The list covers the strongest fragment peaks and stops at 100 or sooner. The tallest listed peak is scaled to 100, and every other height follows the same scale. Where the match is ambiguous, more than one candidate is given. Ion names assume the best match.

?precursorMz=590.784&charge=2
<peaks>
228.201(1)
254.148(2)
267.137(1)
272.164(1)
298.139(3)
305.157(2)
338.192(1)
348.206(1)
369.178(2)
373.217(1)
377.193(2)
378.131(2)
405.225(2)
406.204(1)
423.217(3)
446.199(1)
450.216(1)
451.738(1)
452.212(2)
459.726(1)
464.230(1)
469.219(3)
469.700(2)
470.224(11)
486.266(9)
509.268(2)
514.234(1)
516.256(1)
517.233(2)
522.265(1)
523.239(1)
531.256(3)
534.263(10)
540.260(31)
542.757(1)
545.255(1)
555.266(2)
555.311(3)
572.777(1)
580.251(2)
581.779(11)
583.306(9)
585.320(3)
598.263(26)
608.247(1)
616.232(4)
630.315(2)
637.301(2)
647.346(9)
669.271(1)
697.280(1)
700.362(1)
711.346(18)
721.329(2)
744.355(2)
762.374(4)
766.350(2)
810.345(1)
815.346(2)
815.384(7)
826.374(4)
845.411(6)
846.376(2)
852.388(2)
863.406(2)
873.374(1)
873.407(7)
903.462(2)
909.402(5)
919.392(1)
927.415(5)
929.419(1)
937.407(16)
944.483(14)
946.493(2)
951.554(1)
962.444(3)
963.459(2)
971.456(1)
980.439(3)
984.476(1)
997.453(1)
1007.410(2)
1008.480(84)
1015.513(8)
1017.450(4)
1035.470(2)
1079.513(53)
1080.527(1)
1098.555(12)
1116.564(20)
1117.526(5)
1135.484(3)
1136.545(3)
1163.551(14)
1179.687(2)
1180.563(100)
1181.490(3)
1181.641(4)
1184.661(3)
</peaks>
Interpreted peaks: 469.22 y3, 598.26 y4, 711.35 y5, 826.37 y6, 909.40 y7, 1008.48 y8, 1079.51 y9, 540.26 y9++, 470.22 b5, 583.31 b6, 305.16 y2-NH3, 405.23 y3-CH4SO, 534.26 y4-CH4SO, 580.25 y4-H2O, 647.35 y5-CH4SO, 762.37 y6-CH4SO, 845.41 y7-CH4SO, 446.20 y7-H2O++, 944.48 y8-CH4SO, 1015.51 y9-CH4SO, 531.26 y9-H2O++, 254.15 b3-H2O, 452.21 b5-H2O, 555.31 a6, 581.78 p-H2O++, 1180.56 p, 298.14 int VT(-h2o)D, 369.18 int AVT(-h2o)D
Proposed peptide: TAVT(-h2o)DIEM(ox)FR
Reliability: 70%

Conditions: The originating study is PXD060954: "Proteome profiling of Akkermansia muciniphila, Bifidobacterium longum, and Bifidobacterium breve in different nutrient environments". Sample source (organism): Akkermansia muciniphila ATCC BAA-835. Sample details: strain: ATCC BAA-835; treatment: monoculture; medium: BHI base medium; material: cell pellet; time: 24 h. Proteolysis was carried out with trypsin. Measured on timsTOF Pro.